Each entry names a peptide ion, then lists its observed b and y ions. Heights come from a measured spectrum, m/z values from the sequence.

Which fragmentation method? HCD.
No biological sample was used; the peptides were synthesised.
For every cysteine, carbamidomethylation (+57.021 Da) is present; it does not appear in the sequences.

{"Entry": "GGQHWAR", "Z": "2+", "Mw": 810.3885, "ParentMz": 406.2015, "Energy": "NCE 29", "Mz": [432.235, 569.294, 285.151, 246.156, 175.119, 377.691, 115.050, 380.168, 697.353, 243.109, 637.284], "int": [100, 83, 74, 42, 38, 19, 17, 11, 4, 4, 3], "ann": ["y3", "y4", "y4 2+", "y2", "y1", "y6 2+", "b2", "b4", "y5", "b3", "b6"]}

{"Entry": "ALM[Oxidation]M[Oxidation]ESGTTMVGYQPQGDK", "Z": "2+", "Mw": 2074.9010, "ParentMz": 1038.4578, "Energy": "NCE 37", "Mz": [544.273, 332.164, 319.161, 892.416, 185.128, 447.220, 991.484, 147.113, 672.331, 835.394, 262.140], "int": [100, 28, 23, 18, 14, 8, 7, 6, 4, 3, 3], "ann": ["y5", "b3", "y3", "y8", "b2", "y4", "y9", "y1", "y6", "y7", "y2"]}

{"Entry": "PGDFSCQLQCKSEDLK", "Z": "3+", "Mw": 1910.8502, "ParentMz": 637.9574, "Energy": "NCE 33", "Mz": [260.197, 147.113, 907.906, 270.108, 748.348, 879.424, 826.838, 155.081, 792.298, 591.298, 417.177, 1007.483, 719.393, 704.832, 1120.567, 375.224, 905.382, 821.882], "int": [100, 66, 53, 49, 44, 39, 39, 25, 22, 20, 16, 15, 14, 12, 12, 10, 8, 7], "ann": ["y2", "y1", "y15 2+", "b3", "y12 2+", "y7", "b14 2+", "b2", "b7", "y5", "b4", "y8", "y6", "y11 2+", "y9", "y3", "b8", "y13 2+"]}